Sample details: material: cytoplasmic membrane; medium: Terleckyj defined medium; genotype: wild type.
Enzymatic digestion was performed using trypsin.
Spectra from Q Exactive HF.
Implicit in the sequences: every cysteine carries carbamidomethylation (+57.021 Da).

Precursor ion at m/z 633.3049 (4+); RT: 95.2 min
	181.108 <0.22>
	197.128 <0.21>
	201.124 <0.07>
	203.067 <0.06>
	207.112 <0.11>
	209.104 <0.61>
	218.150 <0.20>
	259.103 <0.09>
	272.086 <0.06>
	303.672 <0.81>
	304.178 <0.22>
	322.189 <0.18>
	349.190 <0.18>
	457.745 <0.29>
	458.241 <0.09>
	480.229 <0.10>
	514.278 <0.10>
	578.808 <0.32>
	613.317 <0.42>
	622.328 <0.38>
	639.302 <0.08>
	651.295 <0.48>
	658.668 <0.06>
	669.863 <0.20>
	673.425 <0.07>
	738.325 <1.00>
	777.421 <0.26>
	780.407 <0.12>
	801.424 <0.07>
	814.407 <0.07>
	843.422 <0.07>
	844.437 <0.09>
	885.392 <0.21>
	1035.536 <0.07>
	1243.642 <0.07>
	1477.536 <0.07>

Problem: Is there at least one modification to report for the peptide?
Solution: No modifications to list.

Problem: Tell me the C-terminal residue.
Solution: That is lysine (K).

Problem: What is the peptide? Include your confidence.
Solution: HALINLDHLESLSDSFSGNMMAK (firm)

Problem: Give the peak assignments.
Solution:
  738.33 y7
  209.10 b2
  651.30 y6
  613.32 b11-H2O++
  622.33 b11++
  578.81 b10++
  457.75 b8++
  777.42 b7
  304.18 b3-H2O
  181.11 a2
  885.39 y8
  218.15 y2
  669.86 b12-H2O++
  349.19 y3
  322.19 b3
  480.23 y4
  259.10 internal SGN
  814.41 b15-H2O++
  201.12 y2-NH3
  1243.64 b11
  203.07 internal SD

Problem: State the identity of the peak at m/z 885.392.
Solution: The peak at m/z 885.392 is assigned to y8, which represents the last 8 residues (FSGNMMAK), charge 1+.

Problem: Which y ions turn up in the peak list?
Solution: y2, y3, y4, y6, y7 and y8.

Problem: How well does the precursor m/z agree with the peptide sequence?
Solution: Referenced to the computed m/z of 633.3071, the error is -3.4 ppm.

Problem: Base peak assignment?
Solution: At m/z 738.325 the ion is y7, which denotes the last 7 residues (SGNMMAK), charge 1+.